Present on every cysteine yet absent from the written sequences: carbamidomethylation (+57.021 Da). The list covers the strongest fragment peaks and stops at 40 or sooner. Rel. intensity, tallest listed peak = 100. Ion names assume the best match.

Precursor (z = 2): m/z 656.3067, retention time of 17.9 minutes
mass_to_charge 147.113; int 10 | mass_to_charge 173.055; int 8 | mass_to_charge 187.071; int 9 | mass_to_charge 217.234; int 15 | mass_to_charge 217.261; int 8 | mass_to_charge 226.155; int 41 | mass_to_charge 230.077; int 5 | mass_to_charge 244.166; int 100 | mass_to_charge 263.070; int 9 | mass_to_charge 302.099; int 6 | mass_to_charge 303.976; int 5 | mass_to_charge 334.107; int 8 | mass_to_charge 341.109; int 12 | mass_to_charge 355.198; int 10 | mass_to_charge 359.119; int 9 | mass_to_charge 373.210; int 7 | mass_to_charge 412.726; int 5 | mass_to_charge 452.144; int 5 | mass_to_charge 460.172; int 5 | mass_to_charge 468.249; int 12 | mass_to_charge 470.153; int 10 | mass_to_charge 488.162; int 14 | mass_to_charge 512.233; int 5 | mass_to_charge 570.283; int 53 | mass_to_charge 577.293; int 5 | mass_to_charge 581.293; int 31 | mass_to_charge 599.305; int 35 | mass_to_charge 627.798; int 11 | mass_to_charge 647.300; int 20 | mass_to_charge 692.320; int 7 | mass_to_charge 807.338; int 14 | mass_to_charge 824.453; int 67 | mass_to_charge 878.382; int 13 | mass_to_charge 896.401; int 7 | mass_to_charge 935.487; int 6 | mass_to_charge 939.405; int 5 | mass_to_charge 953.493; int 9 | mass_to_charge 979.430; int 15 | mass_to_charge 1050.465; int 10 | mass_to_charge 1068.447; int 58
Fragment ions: y1 +K 147.11, y2 +P 244.17, y3 +E 373.21, y5 +PE 599.31, y7 +PK 824.45, y7²⁺ 412.73, y8 +E 953.49, y10²⁺ +GE 570.28, y11²⁺ +N[Deamidated] 627.80, b2 +GN[Deamidated] 173.06, b3 +G 230.08, b4 +E 359.12, b5 +E 488.16, b9 939.41, b10 +E 1068.45, y2-H2O 226.16, y3-H2O 355.20, y5-H2O 581.29, y8-H2O 935.49, y8-H2O²⁺ 468.25, b4-H2O 341.11, b5-H2O 470.15, precursor-H2O²⁺ 647.30, int GE 187.07, int N[Deamidated]GE 302.10
Candidate: GN[Deamidated]GEEPKPEEPK (prob. 99%)
Molecular formula: C55H86N14O23; Theoretical neutral mass: 1310.5990 Da; Precursor error: -0.1 ppm; Matched intensity: 81%; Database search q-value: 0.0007; Protein's organism: Bos taurus; Order not fixed by the main ion series: P6-K7, P8-E9

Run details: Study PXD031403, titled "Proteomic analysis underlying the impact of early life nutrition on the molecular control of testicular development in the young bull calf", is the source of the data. The sample was sourced from Bos taurus. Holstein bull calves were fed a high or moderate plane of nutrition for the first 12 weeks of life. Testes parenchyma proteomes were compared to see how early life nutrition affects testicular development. Recorded for this sample: material: testes parenchyma. The enzyme used for digestion was trypsin. These are HCD spectra acquired on Q Exactive.